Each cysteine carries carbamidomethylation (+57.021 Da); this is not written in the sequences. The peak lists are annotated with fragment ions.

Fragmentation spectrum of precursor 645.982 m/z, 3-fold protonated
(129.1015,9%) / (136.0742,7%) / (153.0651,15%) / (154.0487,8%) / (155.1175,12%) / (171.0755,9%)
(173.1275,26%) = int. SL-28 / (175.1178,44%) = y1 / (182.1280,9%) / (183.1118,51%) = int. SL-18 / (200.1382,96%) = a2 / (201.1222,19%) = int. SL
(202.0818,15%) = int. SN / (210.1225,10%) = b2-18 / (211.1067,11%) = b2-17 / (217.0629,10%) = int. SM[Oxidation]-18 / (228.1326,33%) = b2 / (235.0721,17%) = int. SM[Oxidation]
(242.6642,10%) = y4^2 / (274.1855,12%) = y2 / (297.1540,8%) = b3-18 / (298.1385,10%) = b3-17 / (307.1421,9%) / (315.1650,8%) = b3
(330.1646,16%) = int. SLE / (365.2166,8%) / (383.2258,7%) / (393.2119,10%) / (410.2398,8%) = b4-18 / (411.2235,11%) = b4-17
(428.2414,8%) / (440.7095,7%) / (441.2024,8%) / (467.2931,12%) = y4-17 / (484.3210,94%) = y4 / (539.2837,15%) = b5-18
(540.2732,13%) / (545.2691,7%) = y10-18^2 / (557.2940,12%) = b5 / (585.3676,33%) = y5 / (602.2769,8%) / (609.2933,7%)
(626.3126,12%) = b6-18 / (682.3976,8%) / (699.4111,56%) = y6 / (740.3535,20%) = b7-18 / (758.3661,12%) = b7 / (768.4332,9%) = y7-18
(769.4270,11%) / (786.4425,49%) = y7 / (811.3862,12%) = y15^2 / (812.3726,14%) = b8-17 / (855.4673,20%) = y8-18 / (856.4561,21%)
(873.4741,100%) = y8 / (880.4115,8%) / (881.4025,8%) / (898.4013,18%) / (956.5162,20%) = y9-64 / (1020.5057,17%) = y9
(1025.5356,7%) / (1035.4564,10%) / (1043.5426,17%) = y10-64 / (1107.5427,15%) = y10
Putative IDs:
* QVSLESNASM[Oxidation]SSNTPLVR, 0.99
Bond coverage: 13 of 17; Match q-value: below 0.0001; Residues the ladder does not order: Q1-V2, L4-E5, S6-N7, P15-L16

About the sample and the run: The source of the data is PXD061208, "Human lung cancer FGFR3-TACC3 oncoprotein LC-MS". Source species: Homo sapiens. The sample: strain: A549; material: cell lysate immunoprecipitate; extract: anti-FLAG immunoprecipitation. Peptides were generated by digestion with trypsin. Which instrument and fragmentation? Orbitrap Exploris 480 and HCD.